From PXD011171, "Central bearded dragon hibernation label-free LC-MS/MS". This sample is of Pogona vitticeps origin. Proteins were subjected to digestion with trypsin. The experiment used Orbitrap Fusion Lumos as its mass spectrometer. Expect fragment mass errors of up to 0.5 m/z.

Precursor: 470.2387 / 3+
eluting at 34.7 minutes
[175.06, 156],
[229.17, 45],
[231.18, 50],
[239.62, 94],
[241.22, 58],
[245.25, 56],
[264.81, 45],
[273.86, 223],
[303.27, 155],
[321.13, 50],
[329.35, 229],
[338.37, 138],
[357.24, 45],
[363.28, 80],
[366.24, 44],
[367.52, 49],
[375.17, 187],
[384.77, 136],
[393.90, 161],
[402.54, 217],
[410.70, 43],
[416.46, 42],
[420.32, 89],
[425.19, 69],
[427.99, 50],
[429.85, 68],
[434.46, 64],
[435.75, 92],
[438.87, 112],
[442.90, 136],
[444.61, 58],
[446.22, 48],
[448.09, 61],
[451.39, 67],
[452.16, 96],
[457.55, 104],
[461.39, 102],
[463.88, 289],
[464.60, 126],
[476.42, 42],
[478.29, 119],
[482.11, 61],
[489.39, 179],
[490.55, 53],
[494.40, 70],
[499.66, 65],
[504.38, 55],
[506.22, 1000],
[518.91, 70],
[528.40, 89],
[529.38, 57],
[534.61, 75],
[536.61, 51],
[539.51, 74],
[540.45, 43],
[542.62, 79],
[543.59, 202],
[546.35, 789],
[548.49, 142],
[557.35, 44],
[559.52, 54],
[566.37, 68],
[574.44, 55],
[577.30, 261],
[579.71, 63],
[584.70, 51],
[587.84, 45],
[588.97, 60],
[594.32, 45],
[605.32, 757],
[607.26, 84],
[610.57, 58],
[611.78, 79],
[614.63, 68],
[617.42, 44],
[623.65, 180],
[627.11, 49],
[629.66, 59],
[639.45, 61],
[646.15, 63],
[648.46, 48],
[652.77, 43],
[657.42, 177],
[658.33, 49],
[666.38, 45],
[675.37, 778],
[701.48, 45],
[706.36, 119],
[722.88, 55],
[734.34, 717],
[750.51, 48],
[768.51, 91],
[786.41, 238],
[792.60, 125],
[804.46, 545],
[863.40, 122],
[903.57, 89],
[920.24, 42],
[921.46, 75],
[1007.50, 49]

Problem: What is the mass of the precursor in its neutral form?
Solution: Neutral mass = 3 × (m/z − 1.00728) = 1407.694 Da.

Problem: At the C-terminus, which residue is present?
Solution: Arginine (R)

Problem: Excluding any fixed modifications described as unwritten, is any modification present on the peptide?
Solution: The answer is no.

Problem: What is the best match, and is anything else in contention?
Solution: RMSMVEEGSVKR (99%)

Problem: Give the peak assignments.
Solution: 175.06 y1 | 303.27 y2 | 489.39 y4 | 546.35 y5 | 273.86 y5 2+ | 675.37 y6 | 338.37 y6 2+ | 804.46 y7 | 903.57 y8 | 375.17 b3 | 506.22 b4 | 605.32 b5 | 734.34 b6 | 863.40 b7 | 1007.50 b9 | 528.40 y5-H2O | 657.42 y6-H2O | 329.35 y6-H2O 2+ | 786.41 y7-H2O | 393.90 y7-H2O 2+ | 478.29 a4 | 577.30 a5 | 464.60 p-H2O 3+ | 490.55 y4 iso1

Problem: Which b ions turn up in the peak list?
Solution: b3, b4, b5, b6, b7 and b9.

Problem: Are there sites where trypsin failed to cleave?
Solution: Missed after R1 and K11; count 2.

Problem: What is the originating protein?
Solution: Alpha-1,4 glucan phosphorylase (PYGM, A0A6J0UG01), residues 428 to 439.

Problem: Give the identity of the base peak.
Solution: At m/z 506.22: b4, corresponding to the first 4 residues (RMSM), charge 1+.